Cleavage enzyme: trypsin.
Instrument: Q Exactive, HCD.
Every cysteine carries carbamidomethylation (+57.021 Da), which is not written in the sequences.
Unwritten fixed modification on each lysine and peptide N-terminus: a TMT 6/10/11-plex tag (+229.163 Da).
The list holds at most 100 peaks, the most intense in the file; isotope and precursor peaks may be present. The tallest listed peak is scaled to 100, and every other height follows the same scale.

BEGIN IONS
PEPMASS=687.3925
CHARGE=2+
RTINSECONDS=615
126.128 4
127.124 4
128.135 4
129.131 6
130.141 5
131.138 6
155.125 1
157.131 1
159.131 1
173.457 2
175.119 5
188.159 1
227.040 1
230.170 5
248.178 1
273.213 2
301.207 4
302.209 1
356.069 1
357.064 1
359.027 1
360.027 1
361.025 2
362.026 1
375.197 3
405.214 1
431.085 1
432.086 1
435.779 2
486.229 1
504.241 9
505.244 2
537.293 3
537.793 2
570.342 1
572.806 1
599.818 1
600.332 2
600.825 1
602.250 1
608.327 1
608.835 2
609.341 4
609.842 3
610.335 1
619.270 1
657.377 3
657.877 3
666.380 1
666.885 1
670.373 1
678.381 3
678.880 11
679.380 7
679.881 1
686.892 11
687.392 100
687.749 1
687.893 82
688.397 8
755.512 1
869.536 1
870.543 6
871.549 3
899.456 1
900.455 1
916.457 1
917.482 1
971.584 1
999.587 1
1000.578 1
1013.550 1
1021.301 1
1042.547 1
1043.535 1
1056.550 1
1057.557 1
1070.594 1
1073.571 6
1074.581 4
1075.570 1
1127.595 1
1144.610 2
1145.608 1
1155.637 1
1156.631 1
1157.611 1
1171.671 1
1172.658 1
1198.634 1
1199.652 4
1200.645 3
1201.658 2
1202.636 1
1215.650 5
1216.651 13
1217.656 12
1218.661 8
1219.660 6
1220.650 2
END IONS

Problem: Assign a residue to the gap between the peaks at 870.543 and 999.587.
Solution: Gap: 129.044 | Match: glutamate (E) | Residue mass: 129.043

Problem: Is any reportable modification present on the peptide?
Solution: No.

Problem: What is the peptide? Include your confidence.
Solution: APKDEAER (good)

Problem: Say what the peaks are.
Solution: y1 175.119, y3 375.197, y4 504.241, y5 619.270, y7 1073.571, y7²⁺ 537.293, b1 301.207, b3 755.512, b4 870.543, b4²⁺ 435.779, b5 999.587, b7 1199.652, b7²⁺ 600.332, y4-H2O 486.229, y5-NH3 602.250, y7-NH3 1056.550, a1 273.213, a5 971.584, a7 1171.671, precursor-H2O²⁺ 678.381, precursor-NH3²⁺ 678.880, precursor²⁺ 687.392, PKD internal 570.342, whole tag 230.170, tag reporter 126.128, tag reporter 127.124, tag reporter 128.135, tag reporter 129.131, tag reporter 130.141, tag reporter 131.138, b1 M+1 302.209, y4 M+1 505.244, y7²⁺ M+1 537.793, precursor-NH3²⁺ M+1 679.380, precursor-NH3²⁺ M+2 679.881, precursor²⁺ M+1 687.893, precursor²⁺ M+2 688.397, b4 M+1 871.549, y7-NH3 M+1 1057.557, y7 M+1 1074.581, b7 M+1 1200.645, b7 M+2 1201.658

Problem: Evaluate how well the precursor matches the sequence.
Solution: The calculated m/z comes out at 687.3931, for an error of -0.9 ppm.